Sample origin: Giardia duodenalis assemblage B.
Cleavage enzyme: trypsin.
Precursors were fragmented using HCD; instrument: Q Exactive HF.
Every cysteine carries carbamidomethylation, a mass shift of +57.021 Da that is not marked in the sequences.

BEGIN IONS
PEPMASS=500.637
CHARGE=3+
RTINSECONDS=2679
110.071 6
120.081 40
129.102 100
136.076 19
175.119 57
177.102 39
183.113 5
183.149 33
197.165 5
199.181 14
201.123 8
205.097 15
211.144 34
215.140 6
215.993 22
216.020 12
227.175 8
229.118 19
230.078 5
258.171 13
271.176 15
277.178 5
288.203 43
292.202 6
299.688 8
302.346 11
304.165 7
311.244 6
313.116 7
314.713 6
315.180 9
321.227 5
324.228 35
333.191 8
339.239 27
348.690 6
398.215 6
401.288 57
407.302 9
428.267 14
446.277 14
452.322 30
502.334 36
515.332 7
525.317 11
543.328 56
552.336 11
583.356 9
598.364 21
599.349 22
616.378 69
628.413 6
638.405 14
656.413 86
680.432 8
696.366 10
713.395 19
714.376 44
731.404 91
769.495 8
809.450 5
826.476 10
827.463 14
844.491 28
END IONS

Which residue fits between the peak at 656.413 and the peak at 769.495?
Here the gap is 113.082, a match for leucine or isoleucine (L/I) with its residue mass of 113.084.

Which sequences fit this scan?
- GFKPILLDNTIIR (0.99)

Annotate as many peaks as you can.
175.119 y1, 288.203 y2, 401.288 y3, 502.334 y4, 616.378 y5, 731.404 y6, 844.491 y7, 205.097 b2, 333.191 b3, 543.328 b5, 656.413 b6, 769.495 b7, 271.176 y2-NH3, 598.364 y5-H2O, 599.349 y5-NH3, 299.688 y5-H2O 2+, 713.395 y6-H2O, 714.376 y6-NH3, 826.476 y7-H2O, 827.463 y7-NH3, 315.180 b3-H2O, 525.317 b5-H2O, 638.405 b6-H2O, 177.102 a2, 515.332 a5, 628.413 a6, 183.149 internal PI-CO, 199.181 internal IL-CO, 201.123 internal LD-CO, 211.144 internal PI, 215.140 internal TI, 227.175 internal IL, 229.118 internal LD, 230.078 internal DN, 324.228 internal PIL, 339.239 internal KPI, 452.322 internal KPIL, 552.336 internal PILLD, 120.081 imm(F)

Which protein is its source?
Uncharacterized protein (QR46_4405, A0A132NNS3), residues 85 to 97.